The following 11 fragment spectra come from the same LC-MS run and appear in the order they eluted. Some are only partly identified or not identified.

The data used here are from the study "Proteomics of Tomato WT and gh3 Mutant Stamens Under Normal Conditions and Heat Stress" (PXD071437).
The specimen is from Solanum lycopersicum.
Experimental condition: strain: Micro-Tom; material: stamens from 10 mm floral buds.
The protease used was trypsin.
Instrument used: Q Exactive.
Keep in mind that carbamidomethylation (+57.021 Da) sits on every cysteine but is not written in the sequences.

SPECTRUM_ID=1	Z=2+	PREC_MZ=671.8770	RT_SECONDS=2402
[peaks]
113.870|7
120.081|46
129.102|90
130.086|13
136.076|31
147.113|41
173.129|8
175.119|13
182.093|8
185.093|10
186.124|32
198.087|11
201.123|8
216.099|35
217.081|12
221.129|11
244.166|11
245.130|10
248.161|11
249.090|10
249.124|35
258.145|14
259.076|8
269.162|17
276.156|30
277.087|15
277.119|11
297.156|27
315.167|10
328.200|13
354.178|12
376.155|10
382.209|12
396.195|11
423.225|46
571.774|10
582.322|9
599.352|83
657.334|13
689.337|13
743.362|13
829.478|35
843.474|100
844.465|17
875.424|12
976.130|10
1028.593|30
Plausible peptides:
- GGTVGKPFPGVQAK, probability 90%
Calculated monoisotopic mass: 1341.7405 Da
Organism: Solanum lycopersicum
Assignments: y1 (147.113), y6 (599.352), y8 (843.474), y10 (1028.593), b3 (216.099), b4 (315.167), y1-H2O (129.102), y1-NH3 (130.086), y2-NH3 (201.123), y3-H2O (328.200), y6-NH3 (582.322), b3-H2O (198.087), b4-H2O (297.156), b5-H2O (354.178), int. GK (186.124), int. PF (245.130), int. GTV (258.145), int. PGVQ (382.209), imm(F) (120.081)

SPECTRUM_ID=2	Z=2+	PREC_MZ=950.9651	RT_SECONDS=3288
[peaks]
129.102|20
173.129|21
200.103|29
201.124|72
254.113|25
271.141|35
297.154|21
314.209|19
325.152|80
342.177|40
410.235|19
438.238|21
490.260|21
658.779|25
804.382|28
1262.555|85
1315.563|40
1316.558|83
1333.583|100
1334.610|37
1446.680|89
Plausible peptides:
- QAAALLADEDVNEAAASNK, probability 90%
Calculated monoisotopic mass: 1899.9174 Da
Organism: Solanum lycopersicum
Assignments: y5 (490.260), y8 (804.382), y12 (1262.555), y13 (1333.583), y14 (1446.680), b2 (200.103), b3 (271.141), b4 (342.177), y1-H2O (129.102), y13-H2O (1315.563), y13-NH3 (1316.558), y13-NH3++ (658.779), b3-NH3 (254.113), b4-NH3 (325.152), b5-NH3 (438.238)

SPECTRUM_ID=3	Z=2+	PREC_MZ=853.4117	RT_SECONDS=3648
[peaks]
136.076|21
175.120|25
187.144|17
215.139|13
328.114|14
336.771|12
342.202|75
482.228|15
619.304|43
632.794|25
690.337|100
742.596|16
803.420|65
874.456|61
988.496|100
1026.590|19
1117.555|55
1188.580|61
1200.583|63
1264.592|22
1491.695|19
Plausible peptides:
- LTSSEAENAIAGNLCR, probability 99%
Calculated monoisotopic mass: 1704.8101 Da
Assignments: y1 (175.120), y5 (619.304), y6 (690.337), y7 (803.420), y8 (874.456), y9 (988.496), y10 (1117.555), y11 (1188.580), y14 (1491.695), b2 (215.139), a2 (187.144)

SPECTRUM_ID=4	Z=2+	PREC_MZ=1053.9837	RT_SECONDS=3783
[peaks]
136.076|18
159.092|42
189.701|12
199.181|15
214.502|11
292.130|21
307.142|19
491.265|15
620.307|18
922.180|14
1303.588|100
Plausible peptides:
- LLGDYQNPDEENVEALCK, probability 60%
Assignments: y2 (307.142), y4 (491.265), y5 (620.307), y11 (1303.588), a2 (199.181), int. YQ (292.130), imm(Y) (136.076)

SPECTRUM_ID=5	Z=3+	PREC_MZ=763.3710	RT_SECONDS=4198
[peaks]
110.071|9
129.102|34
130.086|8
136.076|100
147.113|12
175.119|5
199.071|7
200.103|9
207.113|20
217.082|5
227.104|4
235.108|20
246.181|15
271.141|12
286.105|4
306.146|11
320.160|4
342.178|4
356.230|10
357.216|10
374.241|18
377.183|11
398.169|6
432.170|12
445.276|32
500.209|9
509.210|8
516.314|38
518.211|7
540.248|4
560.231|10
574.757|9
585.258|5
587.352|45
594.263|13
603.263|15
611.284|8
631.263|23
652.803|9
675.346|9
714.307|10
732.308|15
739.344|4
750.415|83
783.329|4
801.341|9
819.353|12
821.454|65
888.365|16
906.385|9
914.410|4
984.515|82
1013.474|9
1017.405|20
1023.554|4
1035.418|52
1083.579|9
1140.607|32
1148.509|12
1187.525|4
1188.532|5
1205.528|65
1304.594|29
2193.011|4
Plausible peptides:
- YMHGAATSSELGVYAYAAAQVK, probability 99%
Calculated monoisotopic mass: 2287.0943 Da
Organism: Solanum lycopersicum
Assignments: y1 (147.113), y2 (246.181), y3 (374.241), y4 (445.276), y5 (516.314), y6 (587.352), y7 (750.415), y8 (821.454), y9 (984.515), y10 (1083.579), y11 (1140.607), b3 (432.170), b5 (560.231), b6 (631.263), b7 (732.308), b8 (819.353), b9 (906.385), b10 (1035.418), b10++ (518.211), b11 (1148.509), b11++ (574.757), b12 (1205.528), b12++ (603.263), b13 (1304.594), b13++ (652.803), y1-H2O (129.102), y1-NH3 (130.086), y3-H2O (356.230), y3-NH3 (357.216), b7-H2O (714.307), b8-H2O (801.341), b9-H2O (888.365), b10-H2O (1017.405), b10-H2O++ (509.210), b12-H2O (1187.525), b12-H2O++ (594.263), int. SE-H2O (199.071), int. AQ (200.103), int. YA-CO (207.113), int. SE (217.082), int. YA (235.108), int. AAQ (271.141), int. AYA (306.146), int. GVY (320.160), int. AAAQ (342.178), int. AYAA (377.183), int. YAY (398.169), imm(H) (110.071), imm(Y) (136.076), b12-H2O iso1 (1188.532)

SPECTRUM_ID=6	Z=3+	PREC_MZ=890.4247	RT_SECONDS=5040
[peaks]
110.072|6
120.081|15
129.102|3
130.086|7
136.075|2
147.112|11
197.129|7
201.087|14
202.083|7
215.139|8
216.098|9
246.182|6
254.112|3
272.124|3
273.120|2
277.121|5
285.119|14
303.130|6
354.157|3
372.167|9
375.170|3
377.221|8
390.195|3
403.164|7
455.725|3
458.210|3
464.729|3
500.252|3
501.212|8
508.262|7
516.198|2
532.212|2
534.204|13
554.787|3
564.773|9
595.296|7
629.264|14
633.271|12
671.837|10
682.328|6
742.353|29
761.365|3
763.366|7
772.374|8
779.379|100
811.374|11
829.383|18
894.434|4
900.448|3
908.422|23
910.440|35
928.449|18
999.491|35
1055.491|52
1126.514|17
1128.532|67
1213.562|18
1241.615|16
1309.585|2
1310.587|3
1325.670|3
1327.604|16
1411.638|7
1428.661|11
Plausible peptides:
- AYHEQLSVAEITNSAFEPSSMMVK, probability 99%
Calculated monoisotopic mass: 2668.2513 Da
Assignments: y1 (147.112), y2 (246.182), y3 (377.221), y4 (508.262), y5 (595.296), y6 (682.328), y7 (779.379), y7++ (390.195), y8 (908.422), y9 (1055.491), y11 (1213.562), y12 (1327.604), y13 (1428.661), b3 (372.167), b4 (501.212), b5 (629.264), b6 (742.353), b7 (829.383), b8 (928.449), b8++ (464.729), b9 (999.491), b9++ (500.252), b10 (1128.532), b10++ (564.773), b11 (1241.615), b12++ (671.837), b14++ (772.374), y1-H2O (129.102), y1-NH3 (130.086), y7-H2O (761.365), y12-H2O (1309.585), y12-NH3 (1310.587), y13-NH3 (1411.638), b3-H2O (354.157), b7-H2O (811.374), b8-H2O (910.440), b8-H2O++ (455.725), b14-H2O++ (763.366), int. IT-H2O (197.129), int. AE (201.087), int. NS (202.083), int. IT (215.139), int. TN (216.098), int. PSS-H2O (254.112), int. PSS (272.124), int. NSA (273.120), int. FE (277.121), int. TNS-H2O (285.119), int. TNS (303.130), int. PSSM (403.164), int. PSSMM (534.204), int. PSSMMV (633.271), imm(H) (110.072), imm(F) (120.081), imm(Y) (136.075)

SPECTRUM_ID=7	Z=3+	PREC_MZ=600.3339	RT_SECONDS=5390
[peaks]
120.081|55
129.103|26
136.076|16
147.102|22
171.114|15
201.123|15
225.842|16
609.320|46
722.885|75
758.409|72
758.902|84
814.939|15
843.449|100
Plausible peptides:
- LGLANLLELREECLR, probability 90%
Calculated monoisotopic mass: 1797.9771 Da
Organism: Solanum lycopersicum
Assignments: y9++ (609.320), y11++ (722.885), y12++ (758.409), y13++ (814.939), y14++ (843.449), b2 (171.114)

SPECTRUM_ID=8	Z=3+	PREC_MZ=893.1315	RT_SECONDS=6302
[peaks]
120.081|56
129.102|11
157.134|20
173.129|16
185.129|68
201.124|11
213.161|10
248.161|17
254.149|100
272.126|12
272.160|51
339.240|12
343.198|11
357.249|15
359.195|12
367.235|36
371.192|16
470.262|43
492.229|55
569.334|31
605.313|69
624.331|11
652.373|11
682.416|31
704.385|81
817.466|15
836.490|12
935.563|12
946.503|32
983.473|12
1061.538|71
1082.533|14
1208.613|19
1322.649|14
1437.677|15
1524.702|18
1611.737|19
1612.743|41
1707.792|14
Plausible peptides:
- IASIPSSVVVLSSDNFDEIVLDETK, probability 99%
Calculated monoisotopic mass: 2676.3746 Da
Organism: Solanum lycopersicum
Assignments: y2 (248.161), y4 (492.229), y5 (605.313), y6 (704.385), y7 (817.466), y8 (946.503), y9 (1061.538), y10 (1208.613), y11 (1322.649), y12 (1437.677), y13 (1524.702), y14 (1611.737), b2 (185.129), b3 (272.160), b6 (569.334), y1-H2O (129.102), y3-H2O (359.195), y15-NH3 (1707.792), b3-H2O (254.149), b4-H2O (367.235), b9-H2O (836.490), b10-H2O (935.563), a2 (157.134), int. SI-CO (173.129), int. SI (201.124), int. VL (213.161), int. PSS (272.126), int. PSSV (371.192), int. PSSVV (470.262), imm(F) (120.081)

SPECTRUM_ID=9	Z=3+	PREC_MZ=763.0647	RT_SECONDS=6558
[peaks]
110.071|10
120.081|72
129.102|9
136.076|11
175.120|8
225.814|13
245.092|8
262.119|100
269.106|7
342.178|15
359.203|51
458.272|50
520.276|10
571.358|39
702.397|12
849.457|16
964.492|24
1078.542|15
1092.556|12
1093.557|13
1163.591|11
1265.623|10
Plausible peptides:
- FNVPLAHMITAGADFMLVPSR, probability 99%
Calculated monoisotopic mass: 2286.1653 Da
Organism: Solanum lycopersicum
Assignments: y1 (175.120), y3 (359.203), y4 (458.272), y5 (571.358), y6 (702.397), y7 (849.457), y8 (964.492), y10 (1092.556), y11 (1163.591), b2 (262.119), y3-NH3 (342.178), b2-NH3 (245.092), int. HM (269.106), imm(H) (110.071), imm(F) (120.081), y10 iso1 (1093.557)

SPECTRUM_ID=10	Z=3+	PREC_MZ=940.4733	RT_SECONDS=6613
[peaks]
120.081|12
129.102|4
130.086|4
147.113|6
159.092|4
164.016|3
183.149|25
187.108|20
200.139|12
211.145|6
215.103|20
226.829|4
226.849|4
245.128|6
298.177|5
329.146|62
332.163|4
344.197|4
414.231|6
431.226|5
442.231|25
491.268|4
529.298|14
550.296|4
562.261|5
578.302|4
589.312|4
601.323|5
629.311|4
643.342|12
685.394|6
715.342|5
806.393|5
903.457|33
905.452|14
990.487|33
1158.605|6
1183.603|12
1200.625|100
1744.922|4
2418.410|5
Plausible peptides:
- DVNIWSPFVFSNNVPISPYNGPDLK, probability 90%
Calculated monoisotopic mass: 2818.3966 Da
Organism: Solanum lycopersicum
Assignments: y1 (147.113), y5 (529.298), y6 (643.342), y8 (903.457), y9 (990.487), y11 (1200.625), b2 (215.103), b3 (329.146), b4 (442.231), b6 (715.342), y1-H2O (129.102), y1-NH3 (130.086), y11-NH3 (1183.603), a2 (187.108), int. PI-CO (183.149), int. PI (211.145), int. PF (245.128), int. PIS (298.177), int. SPF (332.163), int. PFV (344.197), int. SPFV (431.226), int. PFVF (491.268), int. PFVFS (578.302), imm(F) (120.081), imm(W) (159.092)

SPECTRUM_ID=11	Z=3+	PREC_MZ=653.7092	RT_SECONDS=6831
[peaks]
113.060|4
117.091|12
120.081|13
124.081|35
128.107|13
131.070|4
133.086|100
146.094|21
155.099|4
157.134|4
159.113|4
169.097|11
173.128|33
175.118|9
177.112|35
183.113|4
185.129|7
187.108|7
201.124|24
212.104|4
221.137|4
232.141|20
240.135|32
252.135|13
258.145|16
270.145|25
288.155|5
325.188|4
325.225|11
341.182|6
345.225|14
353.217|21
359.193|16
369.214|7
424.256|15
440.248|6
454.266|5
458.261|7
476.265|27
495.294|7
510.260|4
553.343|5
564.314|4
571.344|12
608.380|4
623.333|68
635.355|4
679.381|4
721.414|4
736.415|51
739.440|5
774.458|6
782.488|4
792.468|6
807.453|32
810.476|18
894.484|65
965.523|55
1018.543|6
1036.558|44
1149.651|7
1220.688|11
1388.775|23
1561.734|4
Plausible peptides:
- VTSVAIPAALAASALFMIGR, probability 99%
Calculated monoisotopic mass: 1958.1023 Da
Organism: Solanum lycopersicum
Assignments: y1 (175.118), y2 (232.141), y3 (345.225), y4 (476.265), y5 (623.333), y6 (736.415), y7 (807.453), y8 (894.484), y9 (965.523), y10 (1036.558), y11 (1149.651), y12 (1220.688), y14 (1388.775), b2 (201.124), b3 (288.155), b5 (458.261), b6 (571.344), b8 (739.440), b9 (810.476), y10-H2O (1018.543), b2-H2O (183.113), b3-H2O (270.145), b4-H2O (369.214), b5-H2O (440.248), b6-H2O (553.343), b8-H2O (721.414), b9-H2O (792.468), a2 (173.128), int. AI-CO (157.134), int. SV-CO (159.113), int. PA (169.097), int. AI (185.129), int. SV (187.108), int. PAA (240.135), int. SVA (258.145), int. AIPA (353.217), int. TSVA (359.193), int. PAALA (424.256), int. PAALAA (495.294), imm(F) (120.081)